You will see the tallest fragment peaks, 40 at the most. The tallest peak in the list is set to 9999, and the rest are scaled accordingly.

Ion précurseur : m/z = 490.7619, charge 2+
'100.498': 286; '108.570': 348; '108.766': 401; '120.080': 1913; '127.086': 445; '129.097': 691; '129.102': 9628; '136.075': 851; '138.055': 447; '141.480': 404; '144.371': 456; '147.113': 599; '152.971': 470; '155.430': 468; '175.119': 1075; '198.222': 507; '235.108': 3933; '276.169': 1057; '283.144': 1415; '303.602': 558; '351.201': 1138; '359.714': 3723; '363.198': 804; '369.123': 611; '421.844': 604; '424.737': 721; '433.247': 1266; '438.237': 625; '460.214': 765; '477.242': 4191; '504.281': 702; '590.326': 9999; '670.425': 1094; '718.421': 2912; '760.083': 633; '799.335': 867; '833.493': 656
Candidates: {"DFKLNSTR": 0.99}
Modifications: none | Matched intensity: 60% | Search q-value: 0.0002 | Protein: YD repeat protein (Fjoh_0606, A5FMC0) | Order taken from the database: none
Assigned peaks: imm F = 120.080 | y1+ = 175.119 | a2+ = 235.108 | y2+ = 276.169 | y6-NH3++ = 351.201 | y6++ = 359.714 | y3+ = 363.198 | y7-NH3++ = 424.737 | y7++ = 433.247 | y4-NH3+ = 460.214 | y4+ = 477.242 | b4+ = 504.281 | y5+ = 590.326 | y6+ = 718.421

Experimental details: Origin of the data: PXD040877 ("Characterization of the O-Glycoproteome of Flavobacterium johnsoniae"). Species: Flavobacterium johnsoniae UW101. The sample: strain: UW101; extract: SDS-PAGE gel bands, trypsin digest. Peptides were generated by digestion with trypsin. The data come from Orbitrap Fusion Lumos.